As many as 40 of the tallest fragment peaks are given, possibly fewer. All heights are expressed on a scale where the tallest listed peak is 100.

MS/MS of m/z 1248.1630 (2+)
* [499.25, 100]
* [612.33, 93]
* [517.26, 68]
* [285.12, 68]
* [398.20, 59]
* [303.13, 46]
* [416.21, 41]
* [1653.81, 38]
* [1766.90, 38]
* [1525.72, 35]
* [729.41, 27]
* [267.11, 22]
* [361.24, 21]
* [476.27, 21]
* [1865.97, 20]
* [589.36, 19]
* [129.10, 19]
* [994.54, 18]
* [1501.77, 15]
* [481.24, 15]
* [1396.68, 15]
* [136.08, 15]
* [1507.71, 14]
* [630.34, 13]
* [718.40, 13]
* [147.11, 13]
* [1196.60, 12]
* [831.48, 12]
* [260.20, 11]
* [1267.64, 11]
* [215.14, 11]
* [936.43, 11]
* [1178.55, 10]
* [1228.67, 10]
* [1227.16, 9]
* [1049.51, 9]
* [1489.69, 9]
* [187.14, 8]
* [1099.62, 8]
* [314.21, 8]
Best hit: [Carbamyl]-GTTITLVLKEEASDYLELDTIK (firm, 99%)
Monoisotopic mass: 2494.3054 Da
Observed mass: 2494.311 Da
Order not shown by the fragments: G1-T3, S13-D14
Peak annotations: b5-H2O 499.25, b6-H2O 612.33, b5 517.26, b3-H2O 285.12, b4-H2O 398.20, b3 303.13, b4 416.21, y14 1653.81, y15 1766.90, y13 1525.72, b7 729.41, y3 361.24, y4 476.27, y16 1865.97, y5 589.36, y1-H2O 129.10, y8 994.54, b14 1501.77, y12 1396.68, immonium Y 136.08, y13-H2O 1507.71, b6 630.34, y6 718.40, y1 147.11, y10 1196.60, y7 831.48, y2 260.20, y11 1267.64, int. TI 215.14, b11 1228.67, int. TI-CO 187.14, b10 1099.62, int. TLV 314.21

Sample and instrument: Taxon: Homo sapiens. The sample: clinical group: histologically normal; time: fetal; material: testis; extract: basic reversed-phase peptide fractionation; method: basic reversed-phase fractionation, LTQ Orbitrap Elite; fraction: 08. Protease used: trypsin. For these spectra the fragmentation method was HCD.